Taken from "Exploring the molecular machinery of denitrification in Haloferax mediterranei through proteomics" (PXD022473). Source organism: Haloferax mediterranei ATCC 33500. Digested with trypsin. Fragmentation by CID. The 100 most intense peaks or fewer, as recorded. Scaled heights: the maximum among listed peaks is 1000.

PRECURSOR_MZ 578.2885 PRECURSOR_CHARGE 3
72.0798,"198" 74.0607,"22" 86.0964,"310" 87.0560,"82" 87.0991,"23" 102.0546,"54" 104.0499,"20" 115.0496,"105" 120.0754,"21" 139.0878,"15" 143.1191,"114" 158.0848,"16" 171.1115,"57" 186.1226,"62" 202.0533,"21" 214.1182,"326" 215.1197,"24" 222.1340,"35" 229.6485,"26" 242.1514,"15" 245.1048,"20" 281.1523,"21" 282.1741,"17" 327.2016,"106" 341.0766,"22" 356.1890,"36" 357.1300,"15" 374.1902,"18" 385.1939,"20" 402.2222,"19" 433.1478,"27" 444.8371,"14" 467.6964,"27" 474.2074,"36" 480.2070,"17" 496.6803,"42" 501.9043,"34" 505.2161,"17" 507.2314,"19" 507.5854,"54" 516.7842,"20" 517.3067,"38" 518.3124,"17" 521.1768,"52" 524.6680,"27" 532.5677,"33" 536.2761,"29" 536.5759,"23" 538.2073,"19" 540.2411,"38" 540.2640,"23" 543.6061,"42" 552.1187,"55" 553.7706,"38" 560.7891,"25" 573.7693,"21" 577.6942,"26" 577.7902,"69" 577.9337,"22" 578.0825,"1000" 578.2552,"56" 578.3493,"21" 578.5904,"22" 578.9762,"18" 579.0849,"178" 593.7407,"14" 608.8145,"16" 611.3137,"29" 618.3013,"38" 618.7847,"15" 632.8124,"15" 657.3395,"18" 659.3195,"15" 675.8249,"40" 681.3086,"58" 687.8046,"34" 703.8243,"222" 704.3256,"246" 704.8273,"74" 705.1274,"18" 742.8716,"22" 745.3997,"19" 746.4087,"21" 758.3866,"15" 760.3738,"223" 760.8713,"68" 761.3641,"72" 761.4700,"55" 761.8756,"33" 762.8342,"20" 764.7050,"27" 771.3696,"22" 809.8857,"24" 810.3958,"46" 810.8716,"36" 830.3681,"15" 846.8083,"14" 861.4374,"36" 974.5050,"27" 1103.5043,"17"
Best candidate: (carb)-AVLGDMELDDTLNKR
Reliability: 30%
Neutral mass: 1731.844 Da
Explained peaks:
  72.0798 immonium V
  74.0607 immonium T
  86.0964 immonium L/I
  87.0560 a1
  87.0991 immonium L/I+i
  102.0546 immonium E
  104.0499 immonium M
  115.0496 b1
  143.1191 int(LG-CO)
  171.1115 int(LG)
  186.1226 a2
  214.1182 b2
  215.1197 b2+i
  327.2016 b3
  703.8243 y12^2
  704.3256 y12^2+i
  704.8273 y12^2+2i
  746.4087 y6
  760.3738 y13^2
  760.8713 y13^2+i
  771.3696 b14-NH3^2
  861.4374 y7